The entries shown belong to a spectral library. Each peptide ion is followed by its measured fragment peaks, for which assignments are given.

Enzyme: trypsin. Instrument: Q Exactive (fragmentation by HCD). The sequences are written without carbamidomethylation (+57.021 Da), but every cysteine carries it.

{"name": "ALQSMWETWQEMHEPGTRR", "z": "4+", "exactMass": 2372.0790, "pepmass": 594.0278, "productMz": [185.129, 187.087, 187.144, 191.085, 191.117, 198.088, 199.181, 207.113, 214.118, 216.099, 228.136, 242.150, 258.145, 264.083, 272.175, 279.170, 288.135, 290.132, 292.079, 293.675, 299.104, 311.172, 314.153, 315.165, 316.128, 327.204, 329.183, 355.070, 400.257, 405.161, 430.238, 492.247, 498.288, 516.194, 529.289, 556.767, 561.329, 569.316, 571.321, 578.680, 581.689, 582.678, 583.677, 586.343, 587.357, 587.692, 588.347, 612.281, 620.798, 698.354, 713.833, 760.388, 764.364, 764.856, 819.870, 828.880, 835.415, 887.461, 895.460, 915.495, 921.925, 942.382, 1035.592, 1163.687], "rel": [15, 7, 4, 9, 4, 13, 10, 4, 10, 22, 4, 4, 15, 4, 9, 4, 10, 8, 35, 14, 7, 4, 9, 12, 8, 8, 13, 8, 4, 8, 9, 18, 10, 4, 100, 12, 7, 15, 11, 9, 4, 4, 15, 26, 14, 21, 76, 11, 15, 9, 22, 8, 33, 20, 12, 32, 7, 9, 8, 8, 20, 4, 52, 43], "annotation": ["b2+", "", "", "", "", "", "", "", "", "", "", "", "", "", "", "", "", "", "", "y5++", "", "LQS-H2O internal", "", "", "", "", "LQS internal", "", "", "SMW internal", "", "y8++", "", "", "", "y9++", "", "y5-NH3+", "", "", "", "", "", "y5+", "", "", "", "y10-NH3++", "y10++", "y6-NH3+", "y11++", "", "y12++", "", "y13-H2O++", "y13++", "y7-NH3+", "", "", "", "y14++", "", "", ""]}
Est. probability: 99%

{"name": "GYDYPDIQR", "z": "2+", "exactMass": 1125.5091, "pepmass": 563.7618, "productMz": [185.092, 185.128, 187.144, 193.084, 193.097, 201.125, 202.053, 213.087, 215.140, 219.080, 221.092, 225.161, 233.165, 242.150, 247.111, 251.103, 263.107, 264.135, 268.140, 269.124, 270.182, 276.171, 279.098, 286.151, 294.182, 298.177, 303.179, 311.140, 314.676, 318.147, 326.172, 336.120, 343.200, 376.152, 389.254, 399.236, 407.267, 416.262, 425.262, 454.232, 506.337, 512.256, 513.260, 514.260, 528.318, 531.288, 538.346, 551.297, 611.316, 628.343, 708.453, 741.381, 747.364, 771.379, 772.386, 774.378, 791.406, 842.415, 855.454, 888.436, 889.415, 906.431, 962.441, 1148.519], "rel": [4, 4, 21, 2, 100, 4, 3, 17, 7, 9, 37, 10, 10, 7, 13, 19, 5, 5, 3, 3, 35, 7, 10, 8, 40, 4, 7, 5, 7, 3, 7, 27, 2, 2, 2, 4, 14, 61, 3, 6, 2, 5, 6, 9, 2, 15, 4, 4, 11, 82, 4, 4, 4, 5, 6, 5, 40, 4, 2, 3, 2, 22, 2, 4], "annotation": ["PD-CO internal", "", "", "", "a2+", "", "", "PD internal", "", "", "b2+", "", "", "IQ internal", "", "YD-CO internal", "", "", "", "", "", "", "YD internal", "y2-NH3+", "", "", "y2+", "", "y5++", "", "PDI internal", "b3+", "", "DYP internal", "", "y3-NH3+", "", "y3+", "", "PDIQ internal", "", "", "", "y4-NH3+", "", "y4+", "", "", "y5-NH3+", "y5+", "", "", "", "", "", "y6-NH3+", "y6+", "", "", "", "y7-NH3+", "y7+", "", ""]}
Est. probability: 99%

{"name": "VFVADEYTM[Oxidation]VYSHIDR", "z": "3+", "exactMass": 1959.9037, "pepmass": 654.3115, "productMz": [185.092, 186.088, 187.072, 187.108, 197.129, 201.124, 213.087, 215.102, 215.139, 217.082, 217.134, 219.150, 219.171, 228.134, 231.098, 233.166, 237.124, 243.133, 245.076, 245.129, 247.110, 247.144, 249.091, 254.150, 258.109, 261.161, 262.119, 262.141, 265.119, 270.109, 276.134, 286.141, 290.147, 293.113, 299.172, 316.115, 323.135, 341.184, 348.159, 359.193, 359.238, 376.157, 403.232, 406.199, 506.265, 540.289, 569.269, 596.808, 603.315, 627.323, 645.425, 645.914, 648.404, 716.397, 790.386, 879.460, 889.455, 972.490, 1008.515, 1029.494, 1036.490, 1073.541, 1137.539, 1236.598], "rel": [4, 63, 13, 9, 12, 21, 13, 4, 9, 9, 9, 98, 4, 7, 4, 4, 4, 14, 13, 10, 8, 60, 4, 7, 4, 9, 9, 8, 14, 4, 7, 8, 9, 10, 8, 13, 4, 9, 4, 100, 5, 9, 7, 13, 4, 16, 7, 7, 59, 35, 15, 9, 8, 7, 51, 8, 36, 29, 12, 7, 9, 36, 9, 8], "annotation": ["", "", "", "", "", "", "", "", "", "", "", "a2+", "", "", "", "", "", "", "", "", "", "b2+", "", "", "", "", "", "", "", "", "", "VAD internal", "y2+", "", "", "ADE internal", "", "", "TM[Oxidation]V internal", "", "", "", "y3+", "", "", "y4+", "y9++", "", "", "y5+", "", "", "", "", "y6+", "", "y7+", "y8-CH4SO+", "", "", "y8+", "y9-CH4SO+", "y9+", "y10-CH4SO+"]}
Est. probability: 99%